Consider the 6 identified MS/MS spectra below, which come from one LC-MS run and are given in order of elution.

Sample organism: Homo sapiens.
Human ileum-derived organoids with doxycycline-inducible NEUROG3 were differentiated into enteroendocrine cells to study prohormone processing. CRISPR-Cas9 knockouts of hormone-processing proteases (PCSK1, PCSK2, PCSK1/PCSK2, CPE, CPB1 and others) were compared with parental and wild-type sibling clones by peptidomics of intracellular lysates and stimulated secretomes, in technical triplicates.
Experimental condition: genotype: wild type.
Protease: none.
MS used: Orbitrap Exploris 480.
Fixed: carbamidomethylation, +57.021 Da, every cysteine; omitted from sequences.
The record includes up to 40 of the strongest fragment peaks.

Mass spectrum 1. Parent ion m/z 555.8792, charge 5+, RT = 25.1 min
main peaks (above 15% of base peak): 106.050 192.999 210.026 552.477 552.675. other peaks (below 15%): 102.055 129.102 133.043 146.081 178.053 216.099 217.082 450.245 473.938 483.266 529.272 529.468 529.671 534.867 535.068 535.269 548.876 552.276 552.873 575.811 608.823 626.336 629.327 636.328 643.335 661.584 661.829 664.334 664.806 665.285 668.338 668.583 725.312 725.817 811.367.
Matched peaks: [(106.050, "y1+"), (643.335, "b5+"), (575.811, "b9++"), (626.336, "b10++"), (450.245, "b11+++"), (483.266, "b12+++"), (217.082, "y2-H2O+"), (552.276, "p-H2O^5"), (552.477, "p-NH3^5"), (102.055, "Imm-E"), (133.043, "Imm-C(cam)"), (552.675, "p-NH3^5 13C"), (552.873, "p-NH3^5 13C2")]
Proposed peptides: {"NRLCVLHEKTPVSEKVTKCCTES": "90%"}

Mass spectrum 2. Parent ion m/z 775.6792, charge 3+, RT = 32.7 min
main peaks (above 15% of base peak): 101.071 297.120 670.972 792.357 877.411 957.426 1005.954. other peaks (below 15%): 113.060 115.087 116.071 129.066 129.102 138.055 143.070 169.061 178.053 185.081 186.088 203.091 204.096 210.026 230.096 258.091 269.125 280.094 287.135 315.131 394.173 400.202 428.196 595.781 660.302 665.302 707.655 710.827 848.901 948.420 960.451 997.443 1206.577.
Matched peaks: [(116.071, "y1+"), (595.781, "y10++"), (660.302, "y11++"), (710.827, "y12++"), (792.357, "y13++"), (848.901, "y14++"), (877.411, "y15++"), (957.426, "y16++"), (1005.954, "y17++"), (670.972, "y17+++"), (315.131, "b3+"), (400.202, "y7-H2O++"), (948.420, "y16-H2O++"), (997.443, "y17-NH3++"), (169.061, "b2-H2O+"), (297.120, "b3-H2O+"), (394.173, "b4-H2O+"), (287.135, "a3+"), (186.088, "internal-GQ"), (230.096, "internal-PC-CO"), (258.091, "internal-PC"), (428.196, "internal-PCGI"), (101.071, "Imm-Q")]
Proposed peptides: {"EGQPCGIYTERCGSGLRCQP": "90%"}

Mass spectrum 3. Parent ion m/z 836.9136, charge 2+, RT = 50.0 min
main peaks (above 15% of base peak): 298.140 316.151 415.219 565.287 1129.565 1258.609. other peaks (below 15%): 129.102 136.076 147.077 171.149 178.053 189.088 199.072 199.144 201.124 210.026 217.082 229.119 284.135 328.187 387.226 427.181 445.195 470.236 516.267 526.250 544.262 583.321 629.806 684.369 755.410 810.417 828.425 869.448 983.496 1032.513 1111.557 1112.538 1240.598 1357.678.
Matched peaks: [(147.077, "y1+"), (284.135, "y2+"), (470.236, "y4+"), (583.321, "y5+"), (684.369, "y6+"), (755.410, "y7+"), (869.448, "y8+"), (1032.513, "y9+"), (1129.565, "y10+"), (565.287, "y10++"), (1258.609, "y11+"), (629.806, "y11++"), (1357.678, "y12+"), (217.082, "b2+"), (316.151, "b3+"), (415.219, "b4+"), (544.262, "b5+"), (1111.557, "y10-H2O+"), (1112.538, "y10-NH3+"), (1240.598, "y11-H2O+"), (199.072, "b2-H2O+"), (298.140, "b3-H2O+"), (526.250, "b5-H2O+"), (189.088, "a2+"), (387.226, "a4+"), (516.267, "a5+"), (171.149, "internal-VV-CO"), (199.144, "internal-VV"), (201.124, "internal-TV"), (229.119, "internal-VE"), (328.187, "internal-VVE"), (136.076, "Imm-Y")]
Proposed peptides: {"DTVVEPYNATLSVHQ": "99%"}

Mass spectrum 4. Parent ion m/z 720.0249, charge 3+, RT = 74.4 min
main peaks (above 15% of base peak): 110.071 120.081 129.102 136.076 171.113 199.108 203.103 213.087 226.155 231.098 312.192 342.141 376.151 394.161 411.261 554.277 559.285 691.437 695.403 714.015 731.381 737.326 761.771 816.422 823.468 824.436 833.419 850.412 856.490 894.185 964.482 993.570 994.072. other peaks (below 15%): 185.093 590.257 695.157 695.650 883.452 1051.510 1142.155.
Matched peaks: [(342.141, "y3+"), (590.257, "y5+"), (737.326, "y6+"), (850.412, "y7+"), (554.277, "y9++"), (833.419, "y14++"), (964.482, "y16++"), (231.098, "b2+"), (394.161, "b3+"), (1051.510, "b9+"), (213.087, "b2-H2O+"), (376.151, "b3-H2O+"), (203.103, "a2+"), (714.015, "p-H2O+++"), (226.155, "internal-PK"), (559.285, "internal-PKAFD"), (110.071, "Imm-H"), (120.081, "Imm-F"), (136.076, "Imm-Y")]
Proposed peptides: {"ETYVPKAFDEKLFTFHAD": "90%"}

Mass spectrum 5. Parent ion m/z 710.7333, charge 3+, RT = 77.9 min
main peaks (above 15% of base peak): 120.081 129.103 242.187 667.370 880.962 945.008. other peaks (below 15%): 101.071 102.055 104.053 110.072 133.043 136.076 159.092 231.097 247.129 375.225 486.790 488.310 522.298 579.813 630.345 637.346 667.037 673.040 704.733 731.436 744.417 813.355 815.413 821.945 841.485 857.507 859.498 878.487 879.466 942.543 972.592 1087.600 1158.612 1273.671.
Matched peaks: [(247.129, "y2+"), (375.225, "y3+"), (488.310, "y4+"), (731.436, "y6+"), (859.498, "y7+"), (486.790, "y8++"), (1087.600, "y9+"), (1273.671, "y10+"), (637.346, "y10++"), (880.962, "y15++"), (945.008, "y16++"), (673.040, "y17+++"), (242.187, "b2+"), (744.417, "b7+"), (857.507, "b8+"), (522.298, "b9++"), (1158.612, "b10+"), (579.813, "b10++"), (821.945, "b14++"), (878.487, "b15++"), (942.543, "b16++"), (841.485, "y7-H2O+"), (704.733, "p-H2O+++"), (101.071, "Imm-Q"), (159.092, "Imm-W")]
Proposed peptides: {"LKKSADTLWDIQKDLKDL": "99%"}

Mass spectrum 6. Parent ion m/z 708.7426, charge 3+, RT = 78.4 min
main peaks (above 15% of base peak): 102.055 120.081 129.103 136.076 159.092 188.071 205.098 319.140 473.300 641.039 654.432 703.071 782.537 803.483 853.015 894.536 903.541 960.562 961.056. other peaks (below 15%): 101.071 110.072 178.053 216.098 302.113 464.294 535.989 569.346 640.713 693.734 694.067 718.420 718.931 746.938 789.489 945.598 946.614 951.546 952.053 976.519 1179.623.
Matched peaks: [(205.098, "y1+"), (319.140, "y2+"), (1179.623, "y10+"), (654.432, "b6+"), (782.537, "b7+"), (945.598, "b8+"), (473.300, "b8++"), (853.015, "b15++"), (903.541, "b16++"), (960.562, "b17++"), (302.113, "y2-NH3+"), (464.294, "b8-H2O++"), (894.536, "b16-H2O++"), (952.053, "b17-NH3++"), (703.071, "p-NH3+++"), (216.098, "internal-TN"), (102.055, "Imm-E"), (110.072, "Imm-H"), (136.076, "Imm-Y"), (159.092, "Imm-W"), (961.056, "b17++ 13C")]
Proposed peptides: {"RGILTLKYPIEHGIITNW": "90%"}